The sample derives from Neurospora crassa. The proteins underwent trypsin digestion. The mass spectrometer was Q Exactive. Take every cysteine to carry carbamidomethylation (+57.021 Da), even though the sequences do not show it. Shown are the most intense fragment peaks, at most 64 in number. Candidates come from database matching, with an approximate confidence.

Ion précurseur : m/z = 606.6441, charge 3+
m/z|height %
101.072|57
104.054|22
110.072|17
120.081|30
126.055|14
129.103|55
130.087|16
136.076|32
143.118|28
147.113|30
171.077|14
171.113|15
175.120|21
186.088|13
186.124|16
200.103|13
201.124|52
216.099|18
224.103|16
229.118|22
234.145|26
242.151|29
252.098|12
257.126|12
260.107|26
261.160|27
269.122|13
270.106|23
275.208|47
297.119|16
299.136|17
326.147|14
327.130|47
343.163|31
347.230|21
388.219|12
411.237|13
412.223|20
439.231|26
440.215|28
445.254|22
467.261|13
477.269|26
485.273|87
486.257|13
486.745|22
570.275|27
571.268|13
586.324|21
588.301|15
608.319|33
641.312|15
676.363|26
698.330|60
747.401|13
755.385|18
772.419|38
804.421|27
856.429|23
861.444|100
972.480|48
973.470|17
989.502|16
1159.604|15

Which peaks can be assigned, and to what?
y1 +K (147.11), y2 +K (275.21), y4 +SD (477.27), y6 +AQ (676.36), y7 +A (747.40), y8 +G (804.42), y9 +G (861.44), y10 +Q (989.50), y12 +GL (1159.60), b2 +QS (216.10), y1-H2O (129.10), y1-NH3 (130.09), y5-NH3 (588.30), y10-NH3 (972.48), y10-NH3(2+) (486.75), b3-H2O (269.12), b3-NH3 (270.11), b4-H2O (326.15), b4-NH3 (327.13), b5-H2O (439.23), b5-NH3 (440.22), b6-H2O (570.28), b7-H2O (641.31), b8-H2O (698.33), a1 (101.07), internal GL-CO (143.12), internal GL (171.11), internal QG (186.09), internal AQ (200.10), internal LQ (242.15), internal GGAA (257.13), internal MAG (260.11), immonium M (104.05)

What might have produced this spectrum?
{"QSAGLMAGLQGGAAQSDKK": 0.99}

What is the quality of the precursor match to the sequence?
The theoretical m/z is 606.6440, which gives an error of +0.2 ppm.

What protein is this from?
Inorganic phosphate transporter (NCU08743, Q7SCF2), residues 157 to 175.

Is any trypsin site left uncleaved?
Cleavage was missed after K18, for a total of 1.